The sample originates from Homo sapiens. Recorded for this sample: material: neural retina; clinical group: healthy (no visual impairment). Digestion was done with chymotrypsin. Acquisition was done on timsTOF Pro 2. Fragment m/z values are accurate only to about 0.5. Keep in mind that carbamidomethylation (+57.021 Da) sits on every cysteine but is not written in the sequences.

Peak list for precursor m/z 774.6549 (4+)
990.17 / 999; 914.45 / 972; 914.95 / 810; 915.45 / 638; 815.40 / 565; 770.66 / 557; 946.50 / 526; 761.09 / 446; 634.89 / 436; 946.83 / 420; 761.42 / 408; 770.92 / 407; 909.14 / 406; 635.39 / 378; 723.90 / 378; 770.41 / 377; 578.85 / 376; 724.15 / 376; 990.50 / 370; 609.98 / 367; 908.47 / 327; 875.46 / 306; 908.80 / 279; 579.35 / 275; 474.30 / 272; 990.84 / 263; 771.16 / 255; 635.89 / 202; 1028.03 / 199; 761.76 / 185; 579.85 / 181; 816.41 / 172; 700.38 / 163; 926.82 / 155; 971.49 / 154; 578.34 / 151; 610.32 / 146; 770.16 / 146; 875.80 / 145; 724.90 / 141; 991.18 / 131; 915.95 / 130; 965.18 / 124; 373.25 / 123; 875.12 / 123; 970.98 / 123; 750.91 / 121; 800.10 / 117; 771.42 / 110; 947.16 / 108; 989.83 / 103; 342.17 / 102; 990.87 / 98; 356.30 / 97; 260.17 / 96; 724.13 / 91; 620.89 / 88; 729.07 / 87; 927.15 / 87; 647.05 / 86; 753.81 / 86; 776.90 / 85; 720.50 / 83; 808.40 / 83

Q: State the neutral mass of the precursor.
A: Taking the proton mass 1.00728 off the m/z and then multiplying by 4 gives 3094.590 Da.

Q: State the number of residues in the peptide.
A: Residues: 26.

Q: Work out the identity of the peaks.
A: 750.91: y(12)^2, 808.40: y(13)^2 +D, 609.98: y(15)^3 +PD, 971.49: y(16)^2 +L, 1028.03: y(17)^2 +L, 761.42: y(19)^3 +VK, 875.12: y(22)^3 +PED, 908.80: y(23)^3 +T, 946.50: y(24)^3 +I, 990.17: y(25)^3 +M, 260.17: b(2) +KM, 373.25: b(3) +I, 474.30: b(4) +T, 700.38: b(6) +PE, 815.40: b(7) +D, 578.34: b(10)^2 +VKL, 634.89: b(11)^2 +L, 356.30: b(3)-NH3, 914.45: b(8) or y(15)^2, 770.41: parent-H2O^4, 816.41: b(7) isotope

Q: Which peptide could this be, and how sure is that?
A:
1) KMITPEDVKLLPDDENTPEKRAEKIW 99%

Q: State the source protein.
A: Recoverin (RCVRN, P35243), residues 131 to 156.

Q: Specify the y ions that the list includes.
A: y12, y13, y15, y16, y17, y19, y22, y23, y24 and y25.

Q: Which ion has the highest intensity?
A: m/z 990.17 represents y(25)^3, namely the last 25 residues (MITPEDVKLLPDDENTPEKRAEKIW), charge 3+.

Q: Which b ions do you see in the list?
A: b2, b3, b4, b6, b7, b10 and b11.